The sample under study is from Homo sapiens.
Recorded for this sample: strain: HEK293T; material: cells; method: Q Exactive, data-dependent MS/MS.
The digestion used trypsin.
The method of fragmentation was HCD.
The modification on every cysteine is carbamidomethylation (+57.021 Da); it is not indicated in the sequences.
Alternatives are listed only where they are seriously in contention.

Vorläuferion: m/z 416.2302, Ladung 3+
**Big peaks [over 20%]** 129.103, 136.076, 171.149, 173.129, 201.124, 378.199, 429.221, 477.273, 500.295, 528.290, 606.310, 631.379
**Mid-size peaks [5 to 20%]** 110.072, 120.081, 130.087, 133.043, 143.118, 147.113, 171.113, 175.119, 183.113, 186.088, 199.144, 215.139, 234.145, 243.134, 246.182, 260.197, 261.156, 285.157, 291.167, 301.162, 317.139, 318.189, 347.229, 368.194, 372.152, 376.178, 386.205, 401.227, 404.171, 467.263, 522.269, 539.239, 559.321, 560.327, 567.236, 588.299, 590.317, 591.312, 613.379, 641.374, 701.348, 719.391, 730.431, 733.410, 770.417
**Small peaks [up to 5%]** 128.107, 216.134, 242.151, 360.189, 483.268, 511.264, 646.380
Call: EALN(deam)VICVSLK (prob. 70%)
Peak identities:
mz,ion
147.113,y1+
260.197,y2+
347.229,y3+
559.321,y10++
129.103,y1-H2O+
130.087,y1-NH3+
215.139,y4-NH3++
133.043,imm(C(cam))